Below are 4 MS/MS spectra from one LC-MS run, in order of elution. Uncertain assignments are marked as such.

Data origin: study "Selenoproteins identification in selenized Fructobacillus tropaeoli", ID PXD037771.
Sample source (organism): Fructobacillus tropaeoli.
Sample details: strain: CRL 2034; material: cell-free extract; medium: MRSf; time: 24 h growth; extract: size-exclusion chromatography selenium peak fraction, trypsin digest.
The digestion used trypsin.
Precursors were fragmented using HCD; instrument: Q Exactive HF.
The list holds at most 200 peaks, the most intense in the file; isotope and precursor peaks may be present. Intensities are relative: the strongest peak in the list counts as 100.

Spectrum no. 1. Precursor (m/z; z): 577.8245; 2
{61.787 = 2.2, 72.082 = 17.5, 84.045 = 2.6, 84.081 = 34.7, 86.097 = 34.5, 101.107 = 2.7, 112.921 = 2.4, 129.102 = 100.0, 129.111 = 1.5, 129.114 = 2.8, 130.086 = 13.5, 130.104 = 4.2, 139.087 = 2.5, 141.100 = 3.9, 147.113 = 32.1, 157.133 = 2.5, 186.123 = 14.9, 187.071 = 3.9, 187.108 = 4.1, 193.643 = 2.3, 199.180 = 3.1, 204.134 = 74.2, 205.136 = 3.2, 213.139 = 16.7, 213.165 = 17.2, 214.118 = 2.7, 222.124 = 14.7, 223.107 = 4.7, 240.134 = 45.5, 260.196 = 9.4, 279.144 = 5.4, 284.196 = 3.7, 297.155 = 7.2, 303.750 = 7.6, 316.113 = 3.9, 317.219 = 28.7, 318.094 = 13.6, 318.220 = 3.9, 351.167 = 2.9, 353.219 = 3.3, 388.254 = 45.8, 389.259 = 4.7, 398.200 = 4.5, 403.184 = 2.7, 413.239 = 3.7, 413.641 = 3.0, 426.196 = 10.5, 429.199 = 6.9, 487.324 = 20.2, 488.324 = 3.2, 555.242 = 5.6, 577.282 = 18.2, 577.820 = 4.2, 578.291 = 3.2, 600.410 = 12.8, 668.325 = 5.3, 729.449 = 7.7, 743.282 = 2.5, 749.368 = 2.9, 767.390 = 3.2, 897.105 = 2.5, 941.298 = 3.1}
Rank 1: (pyro)-QKGEELVALGK (confidence 99%)
Mods: cyclisation to pyroglutamate on the N-terminus
Peak assignments:
ion	m/z
y(1)+	147.113
y(2)+	204.134
y(3)+	317.219
y(4)+	388.254
y(5)+	487.324
y(6)+	600.410
y(7)+	729.449
b(2)+	240.134
b(3)+	297.155
b(4)+	426.196
b(5)+	555.242
b(6)+	668.325
b(7)+	767.390
y(1)-H2O+	129.102
y(1)-NH3+	130.086
y(2)-H2O+	186.123
y(2)-NH3+	187.108
b(2)-H2O+	222.124
b(2)-NH3+	223.107
b(3)-H2O+	279.144
a(1)+	84.045
a(4)+	398.200
prec++	577.820
internal-GE	187.071
internal-LVA	284.196
internal-GEE	316.113
internal-ELVA	413.239
internal-GEEL	429.199
Imm-V	72.082
Imm-K-NH3	84.081
Imm-L/I	86.097
Imm-K	101.107
y(2)+ iso1	205.136
y(3)+ iso1	318.220
y(4)+ iso1	389.259
y(5)+ iso1	488.324

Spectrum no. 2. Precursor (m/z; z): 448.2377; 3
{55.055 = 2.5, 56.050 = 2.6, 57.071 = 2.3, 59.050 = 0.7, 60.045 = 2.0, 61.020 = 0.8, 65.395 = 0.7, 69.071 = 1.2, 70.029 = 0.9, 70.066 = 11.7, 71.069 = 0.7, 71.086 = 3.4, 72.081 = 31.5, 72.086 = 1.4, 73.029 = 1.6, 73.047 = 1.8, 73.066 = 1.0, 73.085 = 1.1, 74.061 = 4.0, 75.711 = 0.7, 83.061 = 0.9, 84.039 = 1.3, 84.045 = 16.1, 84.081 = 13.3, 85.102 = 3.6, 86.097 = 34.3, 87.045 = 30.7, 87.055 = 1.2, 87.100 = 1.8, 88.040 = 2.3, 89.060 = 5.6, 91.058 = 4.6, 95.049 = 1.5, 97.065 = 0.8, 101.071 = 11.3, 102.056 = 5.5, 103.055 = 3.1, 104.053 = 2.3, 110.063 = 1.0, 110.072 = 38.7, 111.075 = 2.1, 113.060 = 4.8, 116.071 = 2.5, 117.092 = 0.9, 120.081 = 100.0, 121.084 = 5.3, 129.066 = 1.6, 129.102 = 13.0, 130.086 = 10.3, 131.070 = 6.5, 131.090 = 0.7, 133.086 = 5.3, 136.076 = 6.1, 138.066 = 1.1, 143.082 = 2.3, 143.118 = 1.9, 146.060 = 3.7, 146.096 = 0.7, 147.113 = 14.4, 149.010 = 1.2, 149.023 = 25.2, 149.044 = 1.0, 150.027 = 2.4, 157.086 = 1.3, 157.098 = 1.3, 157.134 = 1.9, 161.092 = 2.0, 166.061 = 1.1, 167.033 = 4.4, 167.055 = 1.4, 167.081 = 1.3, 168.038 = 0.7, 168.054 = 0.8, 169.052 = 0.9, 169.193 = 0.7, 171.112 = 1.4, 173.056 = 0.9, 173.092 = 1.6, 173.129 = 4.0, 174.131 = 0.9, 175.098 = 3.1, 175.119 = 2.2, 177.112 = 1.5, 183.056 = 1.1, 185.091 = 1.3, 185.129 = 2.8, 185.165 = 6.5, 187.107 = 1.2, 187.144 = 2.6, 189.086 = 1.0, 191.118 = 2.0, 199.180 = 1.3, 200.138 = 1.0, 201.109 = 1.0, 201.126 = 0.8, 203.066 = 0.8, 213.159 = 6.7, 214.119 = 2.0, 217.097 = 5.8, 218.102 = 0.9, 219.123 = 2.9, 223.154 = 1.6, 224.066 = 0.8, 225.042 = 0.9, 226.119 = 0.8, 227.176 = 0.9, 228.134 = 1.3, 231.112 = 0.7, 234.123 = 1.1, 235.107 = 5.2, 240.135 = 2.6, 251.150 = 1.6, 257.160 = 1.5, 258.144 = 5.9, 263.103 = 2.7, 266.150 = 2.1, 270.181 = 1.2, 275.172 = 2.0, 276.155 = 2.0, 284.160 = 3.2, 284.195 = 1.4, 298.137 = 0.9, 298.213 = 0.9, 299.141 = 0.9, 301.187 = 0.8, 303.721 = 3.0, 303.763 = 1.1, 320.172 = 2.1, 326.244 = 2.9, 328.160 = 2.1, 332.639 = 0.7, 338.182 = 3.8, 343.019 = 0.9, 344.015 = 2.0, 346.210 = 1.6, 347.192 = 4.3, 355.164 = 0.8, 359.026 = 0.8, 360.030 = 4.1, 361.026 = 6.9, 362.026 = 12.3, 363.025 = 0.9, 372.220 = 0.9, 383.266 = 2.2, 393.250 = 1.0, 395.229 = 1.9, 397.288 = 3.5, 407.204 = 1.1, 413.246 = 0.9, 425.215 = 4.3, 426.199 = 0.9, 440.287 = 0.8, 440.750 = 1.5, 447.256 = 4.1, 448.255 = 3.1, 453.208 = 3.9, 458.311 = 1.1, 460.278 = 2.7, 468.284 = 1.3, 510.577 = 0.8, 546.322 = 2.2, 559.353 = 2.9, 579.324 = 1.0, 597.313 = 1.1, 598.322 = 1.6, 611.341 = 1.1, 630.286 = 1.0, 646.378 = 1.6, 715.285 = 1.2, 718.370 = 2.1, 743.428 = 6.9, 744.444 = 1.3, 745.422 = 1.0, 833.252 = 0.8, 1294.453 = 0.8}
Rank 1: FDSLHPSVLAEK (confidence 99%)
Mods: none
Peak assignments:
ion	m/z
y(1)+	147.113
y(1)++	74.061
y(2)+	276.155
y(3)+	347.192
y(4)+	460.278
y(5)+	559.353
y(6)+	646.378
y(7)+	743.428
y(7)++	372.220
y(8)++	440.750
y(11)++	598.322
b(2)+	263.103
y(1)-H2O+	129.102
y(1)-NH3+	130.086
y(2)-H2O+	258.144
a(2)+	235.107
internal-PS-CO	157.098
internal-LA-CO	157.134
internal-PS-H2O	167.081
internal-SL-CO	173.129
internal-PS	185.091
internal-LA	185.129
internal-VL-CO	185.165
internal-SV	187.107
internal-SL	201.126
internal-DS	203.066
internal-VL	213.159
internal-LH-CO	223.154
internal-LH	251.150
internal-PSV-H2O	266.150
internal-PSV	284.160
internal-VLA	284.195
internal-SLH-H2O	320.172
internal-SLH	338.182
internal-DSLH	453.208
internal-PSVLA	468.284
Imm-S	60.045
Imm-P	70.066
Imm-V	72.081
Imm-E-H2O	84.045
Imm-K-NH3	84.081
Imm-L/I	86.097
Imm-D	88.040
Imm-E	102.056
Imm-H	110.072
Imm-F	120.081
Imm-P iso1	71.069
Imm-L/I iso1	87.100
Imm-H iso1	111.075
Imm-F iso1	121.084
y(1)-NH3+ iso1	131.090
internal-SL-CO iso1	174.131

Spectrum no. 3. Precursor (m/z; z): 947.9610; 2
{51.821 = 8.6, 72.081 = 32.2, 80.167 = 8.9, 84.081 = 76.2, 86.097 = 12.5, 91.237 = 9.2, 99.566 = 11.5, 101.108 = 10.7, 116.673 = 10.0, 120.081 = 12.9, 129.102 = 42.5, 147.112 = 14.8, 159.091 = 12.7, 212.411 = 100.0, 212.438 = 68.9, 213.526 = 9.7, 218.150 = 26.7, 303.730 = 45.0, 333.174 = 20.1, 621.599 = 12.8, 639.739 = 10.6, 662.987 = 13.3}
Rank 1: KAWESLSFNEGDVVDAK (confidence 60%); or none of these (confidence 40%)
Peak assignments:
ion	m/z
y(1)+	147.112
y(2)+	218.150
y(3)+	333.174
y(1)-H2O+	129.102
a(1)+	101.108
Imm-V	72.081
Imm-K-NH3	84.081
Imm-L/I	86.097
Imm-F	120.081
Imm-W	159.091

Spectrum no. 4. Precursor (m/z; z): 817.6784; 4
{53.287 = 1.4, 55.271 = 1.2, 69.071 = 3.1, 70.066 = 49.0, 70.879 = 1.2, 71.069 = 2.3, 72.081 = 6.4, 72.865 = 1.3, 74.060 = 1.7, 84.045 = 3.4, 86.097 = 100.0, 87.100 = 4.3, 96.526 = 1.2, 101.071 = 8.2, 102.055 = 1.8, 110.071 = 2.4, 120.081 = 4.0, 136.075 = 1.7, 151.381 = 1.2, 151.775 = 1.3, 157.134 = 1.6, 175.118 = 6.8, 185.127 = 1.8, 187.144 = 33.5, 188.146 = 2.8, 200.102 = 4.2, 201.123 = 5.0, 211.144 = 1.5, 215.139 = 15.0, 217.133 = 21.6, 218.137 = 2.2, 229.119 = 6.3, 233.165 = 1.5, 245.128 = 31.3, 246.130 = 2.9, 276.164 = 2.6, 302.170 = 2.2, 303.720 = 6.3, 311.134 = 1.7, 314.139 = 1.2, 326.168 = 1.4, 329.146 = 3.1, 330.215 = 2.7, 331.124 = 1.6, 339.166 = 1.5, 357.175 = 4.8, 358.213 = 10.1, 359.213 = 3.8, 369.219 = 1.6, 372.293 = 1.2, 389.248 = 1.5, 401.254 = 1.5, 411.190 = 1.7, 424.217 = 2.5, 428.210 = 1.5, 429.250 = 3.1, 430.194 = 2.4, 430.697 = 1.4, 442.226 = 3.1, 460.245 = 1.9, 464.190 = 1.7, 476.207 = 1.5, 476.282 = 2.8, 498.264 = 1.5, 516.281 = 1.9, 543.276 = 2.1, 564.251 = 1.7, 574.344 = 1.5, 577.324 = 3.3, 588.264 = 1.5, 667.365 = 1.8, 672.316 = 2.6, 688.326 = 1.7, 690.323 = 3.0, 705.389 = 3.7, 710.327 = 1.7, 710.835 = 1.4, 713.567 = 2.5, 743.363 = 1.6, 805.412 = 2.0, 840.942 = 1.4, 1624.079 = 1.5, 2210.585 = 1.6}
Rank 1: TLSSATEAQIDLPFIASGDQGPLHLQTSLTR (confidence 90%)
Mods: none
Peak assignments:
ion	m/z
y(1)+	175.118
y(2)+	276.164
y(3)+	389.248
y(4)+	476.282
y(5)+	577.324
y(6)+	705.389
y(15)++	805.412
y(16)++	840.942
b(2)+	215.139
b(3)+	302.170
b(5)+	460.245
b(7)+	690.323
y(12)-NH3++	667.365
b(5)-H2O+	442.226
b(6)-H2O+	543.276
b(7)-H2O+	672.316
b(8)-H2O+	743.363
a(1)+	74.060
a(2)+	187.144
internal-IA-CO	157.134
internal-IA	185.127
internal-AQ	200.102
internal-LS	201.123
internal-LP	211.144
internal-PF-CO	217.133
internal-ID	229.119
internal-PF	245.128
internal-EAQ-H2O	311.134
internal-DLP	326.168
internal-EAQ	329.146
internal-ASGD	331.124
internal-QID	357.175
internal-LPF	358.213
internal-AQID	428.210
internal-PFIA	429.250
internal-TEAQ	430.194
internal-PFIAS	516.281
Imm-P	70.066
Imm-E-H2O	84.045
Imm-L/I	86.097
Imm-Q	101.071
Imm-E	102.055
Imm-H	110.071
Imm-F	120.081
Imm-P iso1	71.069
Imm-L/I iso1	87.100
a(2)+ iso1	188.146
internal-PF-CO iso1	218.137
internal-PF iso1	246.130
internal-LPF iso1	359.213